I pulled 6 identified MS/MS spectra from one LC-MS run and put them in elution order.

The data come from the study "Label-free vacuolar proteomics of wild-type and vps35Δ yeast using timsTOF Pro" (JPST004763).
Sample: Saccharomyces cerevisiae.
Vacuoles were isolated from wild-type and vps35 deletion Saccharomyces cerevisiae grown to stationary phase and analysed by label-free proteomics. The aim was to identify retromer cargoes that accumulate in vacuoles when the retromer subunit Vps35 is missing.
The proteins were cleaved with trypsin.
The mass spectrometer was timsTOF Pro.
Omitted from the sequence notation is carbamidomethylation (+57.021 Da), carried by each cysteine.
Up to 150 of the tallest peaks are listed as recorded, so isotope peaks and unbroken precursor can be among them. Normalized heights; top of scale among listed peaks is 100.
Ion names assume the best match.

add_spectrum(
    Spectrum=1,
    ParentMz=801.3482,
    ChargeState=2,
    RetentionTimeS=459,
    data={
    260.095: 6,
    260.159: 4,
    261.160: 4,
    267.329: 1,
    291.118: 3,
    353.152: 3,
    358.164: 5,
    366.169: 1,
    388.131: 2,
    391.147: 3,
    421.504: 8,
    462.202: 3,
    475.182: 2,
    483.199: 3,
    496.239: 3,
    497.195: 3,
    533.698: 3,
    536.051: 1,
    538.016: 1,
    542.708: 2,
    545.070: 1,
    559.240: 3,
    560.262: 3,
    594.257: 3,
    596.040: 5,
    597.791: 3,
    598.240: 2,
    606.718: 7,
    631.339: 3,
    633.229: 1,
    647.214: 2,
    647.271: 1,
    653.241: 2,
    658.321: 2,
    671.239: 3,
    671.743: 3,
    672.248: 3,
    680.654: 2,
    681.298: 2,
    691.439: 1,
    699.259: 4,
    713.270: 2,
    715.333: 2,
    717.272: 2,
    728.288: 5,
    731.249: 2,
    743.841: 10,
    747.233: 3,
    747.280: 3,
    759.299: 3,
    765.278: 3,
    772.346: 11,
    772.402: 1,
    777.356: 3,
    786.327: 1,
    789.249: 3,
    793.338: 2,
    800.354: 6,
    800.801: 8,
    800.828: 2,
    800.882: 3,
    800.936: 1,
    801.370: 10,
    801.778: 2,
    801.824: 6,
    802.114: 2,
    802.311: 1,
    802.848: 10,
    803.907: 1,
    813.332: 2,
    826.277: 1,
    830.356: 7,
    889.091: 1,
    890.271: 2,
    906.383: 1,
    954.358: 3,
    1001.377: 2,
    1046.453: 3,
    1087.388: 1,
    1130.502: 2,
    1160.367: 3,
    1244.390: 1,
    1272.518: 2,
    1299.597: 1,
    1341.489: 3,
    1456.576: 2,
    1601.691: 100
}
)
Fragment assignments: 560.262: y5; 699.259: b6-18; 717.272: b6; 728.288: b13^2+; 743.841: y13^2+; 772.346: y7; 813.332: b7-17; 830.356: b7; 1601.691: precursor
Hits:
  DNKDEDIPDNDPSK [0.90]
Calculated mass: 1600.6853 Da
Precursor error: -2.1 ppm
Explained intensity: 40%
Protein match: ERAD-associated E3 ubiquitin-protein ligase ASI1 (ASI1, P54074)
Order not fixed by the main ion series: N2-D6, P8-D9, N10-S13

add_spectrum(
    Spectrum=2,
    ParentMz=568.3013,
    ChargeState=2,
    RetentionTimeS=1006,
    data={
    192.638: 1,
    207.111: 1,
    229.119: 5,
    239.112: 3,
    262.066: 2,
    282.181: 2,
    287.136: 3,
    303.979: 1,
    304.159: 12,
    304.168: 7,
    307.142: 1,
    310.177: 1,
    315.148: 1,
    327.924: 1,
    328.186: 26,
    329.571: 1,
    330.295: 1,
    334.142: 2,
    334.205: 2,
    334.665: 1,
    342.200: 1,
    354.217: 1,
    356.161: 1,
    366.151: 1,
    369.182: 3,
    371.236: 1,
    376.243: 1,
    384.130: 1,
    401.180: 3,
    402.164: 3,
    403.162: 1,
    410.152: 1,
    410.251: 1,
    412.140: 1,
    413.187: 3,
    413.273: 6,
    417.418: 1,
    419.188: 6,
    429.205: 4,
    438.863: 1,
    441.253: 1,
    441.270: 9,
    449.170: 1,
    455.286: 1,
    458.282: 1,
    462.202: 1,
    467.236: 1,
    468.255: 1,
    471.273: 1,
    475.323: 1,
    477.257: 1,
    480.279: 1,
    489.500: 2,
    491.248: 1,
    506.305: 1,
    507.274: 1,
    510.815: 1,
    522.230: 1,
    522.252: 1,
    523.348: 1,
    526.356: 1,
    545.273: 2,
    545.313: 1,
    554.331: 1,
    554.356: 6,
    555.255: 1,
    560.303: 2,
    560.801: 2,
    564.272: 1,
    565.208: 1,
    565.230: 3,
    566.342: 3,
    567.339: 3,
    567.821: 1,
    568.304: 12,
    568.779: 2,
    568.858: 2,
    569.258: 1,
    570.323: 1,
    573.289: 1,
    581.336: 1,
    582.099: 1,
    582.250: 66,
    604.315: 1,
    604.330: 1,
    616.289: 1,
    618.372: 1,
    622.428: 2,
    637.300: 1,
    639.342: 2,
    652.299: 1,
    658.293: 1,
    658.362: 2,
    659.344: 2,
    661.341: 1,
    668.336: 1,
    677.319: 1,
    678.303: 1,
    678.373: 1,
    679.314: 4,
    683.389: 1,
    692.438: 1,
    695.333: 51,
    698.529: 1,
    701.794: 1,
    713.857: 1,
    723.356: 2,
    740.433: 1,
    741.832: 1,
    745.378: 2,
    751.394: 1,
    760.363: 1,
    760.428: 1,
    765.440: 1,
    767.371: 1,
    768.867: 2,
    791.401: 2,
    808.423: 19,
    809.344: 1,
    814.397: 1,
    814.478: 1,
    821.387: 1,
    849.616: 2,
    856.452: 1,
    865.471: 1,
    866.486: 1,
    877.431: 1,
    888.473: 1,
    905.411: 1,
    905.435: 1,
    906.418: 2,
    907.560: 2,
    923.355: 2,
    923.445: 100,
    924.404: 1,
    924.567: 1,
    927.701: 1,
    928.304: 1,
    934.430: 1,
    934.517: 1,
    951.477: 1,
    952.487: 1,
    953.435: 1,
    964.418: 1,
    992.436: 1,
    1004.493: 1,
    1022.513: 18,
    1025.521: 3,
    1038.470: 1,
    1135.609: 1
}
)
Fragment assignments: 229.119: int(DL); 287.136: y2-17; 304.159: y2; 310.177: b3-18; 328.186: b3; 342.200: int(DLI); 401.180: y3-18; 402.164: y3-17; 413.273: a4; 419.188: y3; 441.270: b4; 526.356: a5; 554.356: b5; 568.304: precursor^2+; 582.250: y4; 677.319: y5-18; 678.303: y5-17; 695.333: y5; 808.423: y6; 905.435: y7-18; 906.418: y7-17; 923.445: y7; 1004.493: y8-18; 1022.513: y8
Hits:
  IVDLIYDER [0.99]
Calculated mass: 1134.5921 Da
Precursor error: -3.6 ppm
Explained intensity: 69%
Protein match: Nitrosoguanidine resistance protein SNG1 (SNG1, P46950)
Order not fixed by the main ion series: E8-R9

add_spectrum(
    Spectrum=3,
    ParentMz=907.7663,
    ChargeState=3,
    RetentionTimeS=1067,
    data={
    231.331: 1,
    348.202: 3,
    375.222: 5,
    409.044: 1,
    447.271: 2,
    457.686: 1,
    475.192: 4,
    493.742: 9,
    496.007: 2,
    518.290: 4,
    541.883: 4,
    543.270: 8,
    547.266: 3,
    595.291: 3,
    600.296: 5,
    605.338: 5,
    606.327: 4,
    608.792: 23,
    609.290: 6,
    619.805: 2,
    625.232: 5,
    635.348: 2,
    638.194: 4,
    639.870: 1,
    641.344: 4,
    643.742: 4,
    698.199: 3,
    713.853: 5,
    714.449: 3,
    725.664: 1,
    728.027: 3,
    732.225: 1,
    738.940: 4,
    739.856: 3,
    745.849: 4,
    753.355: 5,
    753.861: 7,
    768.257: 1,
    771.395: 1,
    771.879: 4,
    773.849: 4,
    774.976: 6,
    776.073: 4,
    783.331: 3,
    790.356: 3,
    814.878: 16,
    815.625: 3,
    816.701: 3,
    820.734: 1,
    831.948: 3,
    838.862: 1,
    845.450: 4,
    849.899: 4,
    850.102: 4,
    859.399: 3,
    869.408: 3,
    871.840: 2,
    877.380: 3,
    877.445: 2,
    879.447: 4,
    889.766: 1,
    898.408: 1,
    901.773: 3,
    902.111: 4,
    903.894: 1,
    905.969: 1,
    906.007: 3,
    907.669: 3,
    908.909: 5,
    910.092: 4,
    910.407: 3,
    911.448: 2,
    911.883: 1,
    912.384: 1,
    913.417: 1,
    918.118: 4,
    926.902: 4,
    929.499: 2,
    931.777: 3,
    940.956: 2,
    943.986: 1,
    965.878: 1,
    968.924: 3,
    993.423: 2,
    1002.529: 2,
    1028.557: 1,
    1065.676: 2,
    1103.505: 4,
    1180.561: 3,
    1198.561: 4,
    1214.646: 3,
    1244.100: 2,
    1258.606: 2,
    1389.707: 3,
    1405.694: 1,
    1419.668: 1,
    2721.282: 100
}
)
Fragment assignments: 348.202: int(PLH); 375.222: y3; 447.271: b4; 543.270: b10^2+; 547.266: y10^2+; 605.338: y5; 608.792: b11^2+; 609.290: b11^2+ M+1; 753.355: y14^2+; 753.861: y14^2+ M+1; 814.878: b15^2+; 869.408: y16^2+; 877.445: y8; 901.773: precursor-18^3+; 902.111: precursor-18^3+ M+1; 1180.561: y11; 1198.561: b11-18; 2721.282: precursor
Hits:
  HVPLHDLDGTMPDLSSESGQMVIDK [0.90]
Calculated mass: 2720.2786 Da
Precursor error: -0.5 ppm
Explained intensity: 49%
Protein match: Alpha-1,2-mannosyltransferase MNN5 (MNN5, P46982)
Order not fixed by the main ion series: H1-L4, H5-G9, P12-L14, S16-E17, S18-Q20, M21-V22, I23-K25

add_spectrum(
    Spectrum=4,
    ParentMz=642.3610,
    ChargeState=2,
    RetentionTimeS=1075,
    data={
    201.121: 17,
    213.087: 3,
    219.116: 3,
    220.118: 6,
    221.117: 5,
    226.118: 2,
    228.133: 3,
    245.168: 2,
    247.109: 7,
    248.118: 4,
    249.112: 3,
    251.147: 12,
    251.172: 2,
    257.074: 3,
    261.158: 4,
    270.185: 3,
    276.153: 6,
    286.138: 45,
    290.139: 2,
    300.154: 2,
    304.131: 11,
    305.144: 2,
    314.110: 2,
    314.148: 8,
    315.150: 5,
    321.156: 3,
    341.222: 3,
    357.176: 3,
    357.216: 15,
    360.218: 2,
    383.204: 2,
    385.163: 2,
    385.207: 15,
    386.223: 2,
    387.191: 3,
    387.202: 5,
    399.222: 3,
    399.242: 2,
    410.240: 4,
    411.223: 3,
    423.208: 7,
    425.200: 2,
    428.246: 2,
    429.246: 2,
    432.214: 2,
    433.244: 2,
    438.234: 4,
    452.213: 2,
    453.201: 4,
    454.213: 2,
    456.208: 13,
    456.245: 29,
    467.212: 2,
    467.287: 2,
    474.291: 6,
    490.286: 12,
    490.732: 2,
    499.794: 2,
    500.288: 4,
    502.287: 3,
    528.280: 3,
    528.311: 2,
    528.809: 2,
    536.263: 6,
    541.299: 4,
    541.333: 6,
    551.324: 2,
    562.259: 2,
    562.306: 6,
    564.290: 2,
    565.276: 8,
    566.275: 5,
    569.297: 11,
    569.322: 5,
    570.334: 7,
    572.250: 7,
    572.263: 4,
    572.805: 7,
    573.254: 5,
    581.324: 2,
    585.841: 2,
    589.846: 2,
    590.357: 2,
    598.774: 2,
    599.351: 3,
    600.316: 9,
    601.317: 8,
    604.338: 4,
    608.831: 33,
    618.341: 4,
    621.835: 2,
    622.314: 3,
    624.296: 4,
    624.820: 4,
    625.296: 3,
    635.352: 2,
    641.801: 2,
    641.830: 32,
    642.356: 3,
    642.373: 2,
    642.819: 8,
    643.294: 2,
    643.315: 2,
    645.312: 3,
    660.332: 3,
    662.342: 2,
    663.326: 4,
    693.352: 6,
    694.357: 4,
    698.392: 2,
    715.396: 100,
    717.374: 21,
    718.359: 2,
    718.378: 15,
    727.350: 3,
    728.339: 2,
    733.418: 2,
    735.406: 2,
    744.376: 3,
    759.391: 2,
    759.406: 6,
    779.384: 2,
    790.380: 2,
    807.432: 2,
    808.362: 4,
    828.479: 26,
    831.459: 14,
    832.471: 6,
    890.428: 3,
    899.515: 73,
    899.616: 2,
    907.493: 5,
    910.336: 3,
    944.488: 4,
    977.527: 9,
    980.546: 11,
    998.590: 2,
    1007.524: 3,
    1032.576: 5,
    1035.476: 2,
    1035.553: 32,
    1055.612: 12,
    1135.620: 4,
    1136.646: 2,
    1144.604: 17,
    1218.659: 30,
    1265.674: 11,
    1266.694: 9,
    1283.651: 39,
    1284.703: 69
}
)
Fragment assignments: 201.121: a2; 228.133: int(GVA); 286.138: b3; 385.207: b4; 410.240: int(ALPQ); 428.246: a5; 438.234: b5-18; 456.208: int(PQTE); 456.245: b5; 490.286: y4; 499.794: y9^2+; 528.311: y10^2+; 528.809: y10^2+ M+1; 541.333: a6; 551.324: b6-18; 569.322: b6; 618.341: y5; 715.396: y6; 828.479: y7; 899.515: y8; 998.590: y9; 1055.612: y10
Hits:
  DLGVALPQTEIK [0.99]
Calculated mass: 1282.7133 Da
Precursor error: -4.5 ppm
Explained intensity: 33%
Protein match: Protein HIR2 (HIR2, P32480)
Order not fixed by the main ion series: D1-L2, T9-K12
Looks chimeric with: M(ox)VGFLNEVVEK, charge 2, m/z 640.83; its peaks: 247.109: b2; 276.153: y2; 304.131: b3; 474.291: y4; 717.374: y6; 977.527: y8

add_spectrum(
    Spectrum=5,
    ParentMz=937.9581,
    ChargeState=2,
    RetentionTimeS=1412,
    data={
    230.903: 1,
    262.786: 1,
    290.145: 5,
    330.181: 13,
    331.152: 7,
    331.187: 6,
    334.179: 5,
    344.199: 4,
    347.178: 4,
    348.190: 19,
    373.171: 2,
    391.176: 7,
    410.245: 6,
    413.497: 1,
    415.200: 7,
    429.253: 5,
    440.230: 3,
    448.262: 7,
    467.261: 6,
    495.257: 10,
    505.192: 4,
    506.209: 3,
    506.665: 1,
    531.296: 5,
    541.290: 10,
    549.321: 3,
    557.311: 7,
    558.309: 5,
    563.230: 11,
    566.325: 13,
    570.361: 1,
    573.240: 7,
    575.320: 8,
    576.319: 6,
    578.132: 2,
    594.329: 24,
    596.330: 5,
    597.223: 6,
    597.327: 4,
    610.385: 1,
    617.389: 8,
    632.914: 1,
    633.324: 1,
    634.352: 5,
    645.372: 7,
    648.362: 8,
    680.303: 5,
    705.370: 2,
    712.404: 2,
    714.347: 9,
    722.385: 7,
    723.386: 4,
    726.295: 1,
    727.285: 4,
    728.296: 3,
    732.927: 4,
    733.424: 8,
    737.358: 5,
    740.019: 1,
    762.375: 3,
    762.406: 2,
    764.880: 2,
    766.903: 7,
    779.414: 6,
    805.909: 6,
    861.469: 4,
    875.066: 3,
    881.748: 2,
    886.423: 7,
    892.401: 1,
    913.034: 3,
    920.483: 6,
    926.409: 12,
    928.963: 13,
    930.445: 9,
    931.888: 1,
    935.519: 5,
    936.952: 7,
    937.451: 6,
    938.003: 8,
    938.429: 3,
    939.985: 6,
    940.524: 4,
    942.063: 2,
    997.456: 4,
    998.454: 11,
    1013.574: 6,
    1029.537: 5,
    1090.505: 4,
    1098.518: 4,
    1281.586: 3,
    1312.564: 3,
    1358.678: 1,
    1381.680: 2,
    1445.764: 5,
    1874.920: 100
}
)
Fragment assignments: 330.181: b3-18; 331.187: b3-18 M+1; 348.190: b3; 373.171: y3-18; 391.176: y3; 495.257: b4; 506.209: y4; 563.230: y5; 594.329: b5; 705.370: b6-17; 722.385: b6; 723.386: b6 M+1; 726.295: y6; 762.375: b7-17; 779.414: b7; 926.409: y8; 928.963: precursor-18^2+; 997.456: y9; 1281.586: y12; 1874.920: precursor
Hits:
  FSIFVQGVASLYGDDEK [0.99]
Calculated mass: 1873.9098 Da
Precursor error: -4.3 ppm
Explained intensity: 41%
Protein match: Vacuolar transporter chaperone complex subunit 2 (VTC2, P43585)
Order not fixed by the main ion series: F1-I3, S10-L11, D15-K17

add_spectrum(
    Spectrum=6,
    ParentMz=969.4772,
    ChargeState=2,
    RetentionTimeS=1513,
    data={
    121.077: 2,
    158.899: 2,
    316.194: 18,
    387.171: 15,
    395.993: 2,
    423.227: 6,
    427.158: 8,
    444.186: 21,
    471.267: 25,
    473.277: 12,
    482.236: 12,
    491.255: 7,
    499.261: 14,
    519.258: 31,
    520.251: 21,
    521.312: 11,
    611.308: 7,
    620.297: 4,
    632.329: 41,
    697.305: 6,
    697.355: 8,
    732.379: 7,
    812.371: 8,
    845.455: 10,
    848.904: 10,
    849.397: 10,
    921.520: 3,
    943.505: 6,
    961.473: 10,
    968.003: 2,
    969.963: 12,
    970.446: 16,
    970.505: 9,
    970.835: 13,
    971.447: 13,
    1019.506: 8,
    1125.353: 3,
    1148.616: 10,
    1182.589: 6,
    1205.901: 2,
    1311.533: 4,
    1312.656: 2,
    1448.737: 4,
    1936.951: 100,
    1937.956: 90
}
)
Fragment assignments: 471.267: a4; 482.236: b4-17; 499.261: b4; 732.379: y6; 845.455: y7; 848.904: y14^2+; 1019.506: y9; 1182.589: y10
Hits:
  QLAWQEYSSILEDLDK [0.90]
Calculated mass: 1936.9418 Da
Precursor error: -1.0 ppm
Explained intensity: 15%
Protein match: SAGA complex subunit NGG1 (NGG1, P32494)
Order not fixed by the main ion series: Q1-L2, A3-W4, Q5-E6, L11-K16